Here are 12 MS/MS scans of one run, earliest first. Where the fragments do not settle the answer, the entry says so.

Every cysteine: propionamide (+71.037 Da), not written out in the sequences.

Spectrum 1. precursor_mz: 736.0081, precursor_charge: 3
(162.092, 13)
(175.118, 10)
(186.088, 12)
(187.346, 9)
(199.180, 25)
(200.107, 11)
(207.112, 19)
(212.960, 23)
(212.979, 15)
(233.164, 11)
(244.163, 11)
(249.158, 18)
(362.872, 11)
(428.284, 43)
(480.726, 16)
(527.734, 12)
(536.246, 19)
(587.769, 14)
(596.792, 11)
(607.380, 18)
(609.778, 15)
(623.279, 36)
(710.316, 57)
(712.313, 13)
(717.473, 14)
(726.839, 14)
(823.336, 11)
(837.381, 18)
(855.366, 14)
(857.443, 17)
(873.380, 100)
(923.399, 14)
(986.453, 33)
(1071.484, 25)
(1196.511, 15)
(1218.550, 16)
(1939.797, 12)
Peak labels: 623.28 y6, 710.32 y7, 873.38 y8, 986.45 y9, 1071.48 b10, 536.25 b10 2+, 1218.55 b11, 609.78 b11 2+, 855.37 y8-H2O, 527.73 b10-NH3 2+, 207.11 a2, 186.09 int. GQ
Best candidate: FSPTHSTGQQFIYSGCSTGK with an M+2 precursor
Probability correct: 90%
Calculated mass: 2203.0004 Da
Intensity explained: 48%

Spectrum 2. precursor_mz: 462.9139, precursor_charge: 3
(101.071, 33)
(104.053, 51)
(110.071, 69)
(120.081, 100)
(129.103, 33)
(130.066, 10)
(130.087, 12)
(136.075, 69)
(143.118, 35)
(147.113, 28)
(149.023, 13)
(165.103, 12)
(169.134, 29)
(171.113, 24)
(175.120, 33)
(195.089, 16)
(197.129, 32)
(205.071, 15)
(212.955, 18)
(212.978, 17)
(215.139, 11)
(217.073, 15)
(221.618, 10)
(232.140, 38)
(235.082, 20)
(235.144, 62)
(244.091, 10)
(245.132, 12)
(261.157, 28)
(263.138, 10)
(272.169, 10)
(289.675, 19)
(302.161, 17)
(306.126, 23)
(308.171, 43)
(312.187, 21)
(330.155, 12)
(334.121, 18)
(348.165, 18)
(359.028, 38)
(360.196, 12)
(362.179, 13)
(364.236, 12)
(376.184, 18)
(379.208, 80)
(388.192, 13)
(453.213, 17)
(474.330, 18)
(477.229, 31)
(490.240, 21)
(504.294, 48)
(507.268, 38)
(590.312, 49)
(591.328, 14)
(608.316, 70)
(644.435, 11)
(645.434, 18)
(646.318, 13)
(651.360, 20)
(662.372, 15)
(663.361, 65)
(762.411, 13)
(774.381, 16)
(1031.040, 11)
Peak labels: 175.12 y1, 232.14 y2, 379.21 y3, 507.27 y4, 608.32 y5, 171.11 b2, 308.17 b3, 504.29 b5, 651.36 b6, 362.18 y3-NH3, 490.24 y4-NH3, 143.12 a2, 101.07 immonium Q, 110.07 immonium H, 120.08 immonium F
Best candidate: LGHPVFQTQFGR
Probability correct: 99%
Calculated mass: 1385.7204 Da
Precursor error: -0.4 ppm
Intensity explained: 39%
Organism: Bos taurus

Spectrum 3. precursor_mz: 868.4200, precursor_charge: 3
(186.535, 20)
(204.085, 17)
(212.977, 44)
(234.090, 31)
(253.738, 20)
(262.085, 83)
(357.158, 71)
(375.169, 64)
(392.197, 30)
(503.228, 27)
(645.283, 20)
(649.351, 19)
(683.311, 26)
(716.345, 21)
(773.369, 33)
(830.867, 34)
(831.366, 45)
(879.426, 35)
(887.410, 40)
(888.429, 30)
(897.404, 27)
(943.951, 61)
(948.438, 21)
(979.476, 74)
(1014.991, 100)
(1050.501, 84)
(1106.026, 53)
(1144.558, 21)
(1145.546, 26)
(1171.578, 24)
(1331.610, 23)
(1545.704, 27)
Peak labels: 649.35 y6, 879.43 y8, 1144.56 y10, 1545.70 y14, 773.37 y14 2+, 830.87 y15 2+, 887.41 y16 2+, 943.95 y17 2+, 979.48 y18 2+, 1014.99 y19 2+, 1050.50 y20 2+, 262.09 b2, 375.17 b3, 503.23 b4, 716.35 b7, 1106.03 y21-NH3 2+, 357.16 b3-H2O, 234.09 a2, 831.37 y15 2+ 13C
Best candidate: CSLQAAAILDTNDAHQTETSSQVK with an M+1 precursor
Probability correct: 99%
Calculated mass: 2601.2341 Da
Intensity explained: 74%
Organism: Bos taurus

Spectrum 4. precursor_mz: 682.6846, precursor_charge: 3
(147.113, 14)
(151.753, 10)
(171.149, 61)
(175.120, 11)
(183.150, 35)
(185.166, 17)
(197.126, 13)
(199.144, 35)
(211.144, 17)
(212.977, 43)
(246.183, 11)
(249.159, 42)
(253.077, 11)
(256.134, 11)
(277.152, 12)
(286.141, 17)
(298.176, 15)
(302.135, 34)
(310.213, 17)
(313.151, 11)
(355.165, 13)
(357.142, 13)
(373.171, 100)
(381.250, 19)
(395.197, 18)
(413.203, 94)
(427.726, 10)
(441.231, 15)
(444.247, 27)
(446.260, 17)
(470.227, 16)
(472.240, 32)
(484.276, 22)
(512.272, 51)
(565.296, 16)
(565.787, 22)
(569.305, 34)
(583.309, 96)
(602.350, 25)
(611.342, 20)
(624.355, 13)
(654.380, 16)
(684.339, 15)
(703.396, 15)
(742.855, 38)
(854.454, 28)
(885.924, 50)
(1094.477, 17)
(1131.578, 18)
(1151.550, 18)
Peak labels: 147.11 y1, 246.18 y2, 446.26 y4, 602.35 y6, 703.40 y7, 565.79 y11 2+, 199.14 b2, 484.28 b5, 171.15 a2
Best candidate: VVLGDSVSTGPSDQTGVAEVK with an M+1 precursor
Probability correct: 90%
Calculated mass: 2044.0324 Da
Intensity explained: 17%
Organism: Bos taurus

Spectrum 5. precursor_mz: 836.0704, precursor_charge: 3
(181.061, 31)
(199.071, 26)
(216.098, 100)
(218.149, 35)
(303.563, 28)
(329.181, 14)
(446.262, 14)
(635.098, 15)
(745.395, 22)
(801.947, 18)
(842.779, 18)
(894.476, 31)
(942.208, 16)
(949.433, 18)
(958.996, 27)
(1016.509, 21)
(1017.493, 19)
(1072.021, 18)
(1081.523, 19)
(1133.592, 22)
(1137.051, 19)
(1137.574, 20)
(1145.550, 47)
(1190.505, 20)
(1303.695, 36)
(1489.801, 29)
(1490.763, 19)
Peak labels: 218.15 y2, 446.26 y4, 1133.59 y10, 1303.70 y12, 1489.80 y13, 745.40 y13 2+, 801.95 y14 2+, 894.48 y16 2+, 959.00 y17 2+, 1016.51 y18 2+, 1145.55 y20 2+, 216.10 b2, 329.18 y3-H2O, 1072.02 y19-H2O 2+, 1137.05 y20-NH3 2+, 199.07 b2-NH3
Best candidate: SQEEDEGQLWGLTEKETVVEAK with an M+1 precursor
Probability correct: 90%
Calculated mass: 2504.1918 Da
Intensity explained: 68%
Organism: Bos taurus

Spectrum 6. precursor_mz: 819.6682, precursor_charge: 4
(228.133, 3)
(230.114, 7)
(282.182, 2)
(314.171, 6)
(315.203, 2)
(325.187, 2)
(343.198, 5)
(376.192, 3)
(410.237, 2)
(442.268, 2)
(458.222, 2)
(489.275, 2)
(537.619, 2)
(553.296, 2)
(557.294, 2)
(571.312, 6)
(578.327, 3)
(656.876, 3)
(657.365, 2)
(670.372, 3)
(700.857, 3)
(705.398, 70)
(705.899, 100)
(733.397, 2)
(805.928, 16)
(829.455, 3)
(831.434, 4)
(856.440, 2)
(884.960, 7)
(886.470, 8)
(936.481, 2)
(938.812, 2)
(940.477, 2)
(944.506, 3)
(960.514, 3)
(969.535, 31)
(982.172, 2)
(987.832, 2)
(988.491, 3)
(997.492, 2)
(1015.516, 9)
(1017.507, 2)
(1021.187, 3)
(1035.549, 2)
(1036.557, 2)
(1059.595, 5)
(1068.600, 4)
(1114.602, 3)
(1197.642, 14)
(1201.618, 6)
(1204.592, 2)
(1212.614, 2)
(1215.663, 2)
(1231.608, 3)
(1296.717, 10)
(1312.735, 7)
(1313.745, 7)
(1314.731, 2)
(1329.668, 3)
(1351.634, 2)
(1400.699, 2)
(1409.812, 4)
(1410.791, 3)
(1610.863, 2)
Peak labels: 829.46 y7, 886.47 y8, 1015.52 y9, 1114.60 y10, 1201.62 y11, 1329.67 y12, 1400.70 y13, 700.86 y13 2+, 1610.86 y15, 805.93 y15 2+, 537.62 y15 3+, 856.44 y16 2+, 571.31 y16 3+, 884.96 y17 2+, 1212.61 y23 2+, 938.81 y26 3+, 987.83 y27 3+, 314.17 b3, 988.49 b8, 1231.61 b11, 997.49 y9-H2O, 940.48 y18-NH3 2+, 282.18 int. PLA, 410.24 int. PLAQ
Best candidate: DVVFNYLHATAFQGTPLAQSVEGPSENVRK with an M+1 precursor
Probability correct: 99%
Calculated mass: 3273.6418 Da
Intensity explained: 23%
Organism: Bos taurus

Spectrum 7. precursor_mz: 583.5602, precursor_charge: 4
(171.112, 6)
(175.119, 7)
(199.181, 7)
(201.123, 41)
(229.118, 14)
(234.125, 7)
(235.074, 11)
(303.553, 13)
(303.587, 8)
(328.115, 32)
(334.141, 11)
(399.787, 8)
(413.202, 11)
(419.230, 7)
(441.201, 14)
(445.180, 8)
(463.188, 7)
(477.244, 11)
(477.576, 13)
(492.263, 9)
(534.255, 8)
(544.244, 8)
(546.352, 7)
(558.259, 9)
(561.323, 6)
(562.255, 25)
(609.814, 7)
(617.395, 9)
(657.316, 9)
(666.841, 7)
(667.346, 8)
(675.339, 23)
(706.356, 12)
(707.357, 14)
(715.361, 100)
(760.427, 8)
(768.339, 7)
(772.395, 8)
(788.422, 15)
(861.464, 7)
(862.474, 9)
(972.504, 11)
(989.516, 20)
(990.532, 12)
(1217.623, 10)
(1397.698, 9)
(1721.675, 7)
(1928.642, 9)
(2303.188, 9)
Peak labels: 546.35 y5, 617.40 y6, 861.46 y8, 989.52 y9, 1217.62 y11, 666.84 y12 2+, 715.36 y13 2+, 477.24 y13 3+, 229.12 b2, 463.19 b4, 562.26 b5, 675.34 b6, 788.42 b7, 972.50 y9-NH3, 706.36 y13-H2O 2+, 445.18 b4-H2O, 544.24 b5-H2O, 657.32 b6-H2O, 201.12 a2, 534.26 a5, 760.43 a7, 171.11 int. GL, 235.07 int. SM(+15.99), 328.12 int. PDD, 334.14 int. SM(+15.99)V, 441.20 int. LPDD, 477.58 y13 3+ 13C, 667.35 y12 2+ 13C, 862.47 y8 13C
Best candidate: DLSM(+15.99)VILLPDDIQDEATGLKK with an M+1 precursor
Probability correct: 99%
Calculated mass: 2329.2087 Da
Intensity explained: 73%
Organism: Bos taurus

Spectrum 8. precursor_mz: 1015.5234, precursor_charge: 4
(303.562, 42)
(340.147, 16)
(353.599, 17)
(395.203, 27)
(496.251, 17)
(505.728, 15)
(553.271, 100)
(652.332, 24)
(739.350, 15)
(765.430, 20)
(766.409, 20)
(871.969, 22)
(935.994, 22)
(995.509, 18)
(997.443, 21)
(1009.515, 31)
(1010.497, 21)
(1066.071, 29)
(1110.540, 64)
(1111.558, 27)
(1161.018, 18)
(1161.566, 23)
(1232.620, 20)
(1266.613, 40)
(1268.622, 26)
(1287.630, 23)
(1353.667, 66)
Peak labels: 395.20 y3, 496.25 y4, 553.27 y5, 652.33 y6, 765.43 y7, 995.51 y9, 1110.54 y10, 1266.61 y12, 1353.67 y13, 871.97 b17 2+, 935.99 b18 2+, 1009.52 b19 2+, 1066.07 b20 2+
Best candidate: AKFDLSEGPSKPTTLAVQFLSEGSTLSGVDTELVGTGYR with an M+1 precursor
Probability correct: 90%
Calculated mass: 4057.0532 Da
Intensity explained: 61%
Organism: Bos taurus

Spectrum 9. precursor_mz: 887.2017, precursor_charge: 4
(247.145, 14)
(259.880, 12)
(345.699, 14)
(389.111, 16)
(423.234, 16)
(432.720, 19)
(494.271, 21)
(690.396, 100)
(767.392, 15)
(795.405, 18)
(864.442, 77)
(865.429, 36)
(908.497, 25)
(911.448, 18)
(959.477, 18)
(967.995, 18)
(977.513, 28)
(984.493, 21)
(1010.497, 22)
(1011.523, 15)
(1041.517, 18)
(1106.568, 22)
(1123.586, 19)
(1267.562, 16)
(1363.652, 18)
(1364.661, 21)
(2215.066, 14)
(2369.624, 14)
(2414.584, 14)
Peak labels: 423.23 y3, 494.27 y4, 690.40 y6, 345.70 y6 2+, 864.44 y7, 432.72 y7 2+, 977.51 y8, 1106.57 y9, 1363.65 y12, 1011.52 y18 2+, 767.39 b8, 1010.50 b10, 1123.59 b11, 911.45 b18 2+, 968.00 b19 2+, 1041.52 b20 2+, 959.48 b19-NH3 2+, 247.15 int. FV, 1364.66 y12 13C
Best candidate: VHTASTGLWGLVN(+0.98)NAGQNIFVADAELCPVATFR with an M+2 precursor
Probability correct: 35%
Other candidates: VHTASTGLWGLVNN(+0.98)AGQNIFVADAELCPVATFR with an M+2 precursor, 35%; VHTASTGLWGLVNNAGQN(+0.98)IFVADAELCPVATFR with an M+2 precursor, 15%; anything else, 15%
Organism: Bos taurus

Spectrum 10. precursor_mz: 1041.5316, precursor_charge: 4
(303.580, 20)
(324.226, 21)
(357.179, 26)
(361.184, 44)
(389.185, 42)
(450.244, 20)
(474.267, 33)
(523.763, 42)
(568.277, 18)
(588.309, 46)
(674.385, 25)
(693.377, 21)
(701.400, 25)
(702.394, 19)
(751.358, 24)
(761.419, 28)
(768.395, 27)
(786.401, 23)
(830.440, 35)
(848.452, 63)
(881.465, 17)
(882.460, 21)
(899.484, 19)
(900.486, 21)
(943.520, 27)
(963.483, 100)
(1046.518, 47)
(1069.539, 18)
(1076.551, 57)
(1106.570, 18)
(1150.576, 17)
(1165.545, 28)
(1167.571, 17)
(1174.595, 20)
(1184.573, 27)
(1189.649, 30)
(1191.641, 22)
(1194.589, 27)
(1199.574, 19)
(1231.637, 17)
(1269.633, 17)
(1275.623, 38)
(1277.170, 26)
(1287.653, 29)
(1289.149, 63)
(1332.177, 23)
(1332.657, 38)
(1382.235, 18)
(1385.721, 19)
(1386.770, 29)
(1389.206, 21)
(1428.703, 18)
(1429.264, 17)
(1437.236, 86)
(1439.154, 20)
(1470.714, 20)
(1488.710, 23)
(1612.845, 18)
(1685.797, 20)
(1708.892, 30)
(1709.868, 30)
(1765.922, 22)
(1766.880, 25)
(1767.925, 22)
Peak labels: 361.18 y3, 474.27 y4, 674.39 y6, 761.42 y7, 848.45 y8, 963.48 y9, 1076.55 y10, 1189.65 y11, 693.38 y13 2+, 1708.89 y16, 1765.92 y17, 1150.58 y21 2+, 1275.62 y23 2+, 1332.18 y24 2+, 1437.24 y26 2+, 357.18 b3, 786.40 b7, 899.48 b8, 1046.52 b9, 1287.65 b11, 830.44 y8-H2O, 1428.70 y26-NH3 2+, 568.28 b5-H2O, 768.40 b7-H2O, 881.47 b8-H2O, 882.46 b8-NH3, 1269.63 b11-H2O, 324.23 int. PIL, 389.19 int. M(+15.99)IQ, 900.49 b8 13C
Best candidate: QDLTQSLIM(+15.99)IQPILYSYSFHGPPEPVLLDSSSILADR with an M+3 precursor
Probability correct: 80%
Other candidates: QDLTQSLIM(+15.99)IQ(+0.98)PILYSYSFHGPPEPVLLDSSSILADR with an M+2 precursor, 5%
Organism: Bos taurus

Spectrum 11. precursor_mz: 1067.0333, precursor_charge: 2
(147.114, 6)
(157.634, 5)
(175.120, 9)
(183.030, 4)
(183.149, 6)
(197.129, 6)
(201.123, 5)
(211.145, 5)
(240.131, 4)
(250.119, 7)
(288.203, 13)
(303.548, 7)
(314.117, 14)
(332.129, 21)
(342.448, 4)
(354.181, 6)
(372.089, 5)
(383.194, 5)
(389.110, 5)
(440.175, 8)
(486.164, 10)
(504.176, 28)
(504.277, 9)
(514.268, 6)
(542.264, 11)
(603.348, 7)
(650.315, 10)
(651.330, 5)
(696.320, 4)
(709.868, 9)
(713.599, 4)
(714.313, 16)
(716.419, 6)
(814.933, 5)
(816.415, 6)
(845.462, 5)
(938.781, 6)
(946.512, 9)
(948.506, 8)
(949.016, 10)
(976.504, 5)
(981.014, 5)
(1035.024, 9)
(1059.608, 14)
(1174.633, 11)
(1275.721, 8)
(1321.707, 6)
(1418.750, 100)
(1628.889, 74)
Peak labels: 175.12 y1, 288.20 y2, 504.28 y4, 603.35 y5, 716.42 y6, 845.46 y7, 946.51 y8, 1059.61 y9, 1174.63 y10, 1321.71 y11, 1418.75 y12, 709.87 y12 2+, 1628.89 y14, 814.93 y14 2+, 504.18 b5, 714.31 b7, 440.18 b5-CH4SO, 486.16 b5-H2O, 650.32 b7-CH4SO, 183.15 int. PL-CO, 211.15 int. PL, 314.12 int. PSM(+15.99)-H2O, 332.13 int. PSM(+15.99), 542.26 int. PSM(+15.99)PL
Best candidate: GDPSM(+15.99)PLPFDLTEIVSELR with an M+1 precursor
Probability correct: 98%
Calculated mass: 2131.0507 Da
Intensity explained: 74%
Organism: Bos taurus

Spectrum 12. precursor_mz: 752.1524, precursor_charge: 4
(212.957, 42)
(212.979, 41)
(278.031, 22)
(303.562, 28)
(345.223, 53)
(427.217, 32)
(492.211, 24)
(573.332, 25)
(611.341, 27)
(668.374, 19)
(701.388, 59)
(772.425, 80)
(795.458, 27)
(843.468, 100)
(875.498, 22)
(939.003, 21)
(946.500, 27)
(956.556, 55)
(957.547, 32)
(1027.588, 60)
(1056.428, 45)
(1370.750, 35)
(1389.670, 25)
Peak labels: 345.22 y3, 573.33 y5, 701.39 y6, 772.43 y7, 843.47 y8, 956.56 y9, 1027.59 y10, 1370.75 y13, 1056.43 b9, 427.22 int. PVTE
Best candidate: TQDVNYMFGIVGIPVTEIALAAQEVGIR with an M+1 precursor
Probability correct: 90%
Calculated mass: 3003.5739 Da
Intensity explained: 60%
Organism: Bos taurus

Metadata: The biological source of the sample is Bos taurus. Experimental condition: strain: German Holstein; material: kidney cortex and medulla; medium: total mixed ration, 15% crude protein. Cleaved with trypsin. Data were collected on Q Exactive HF.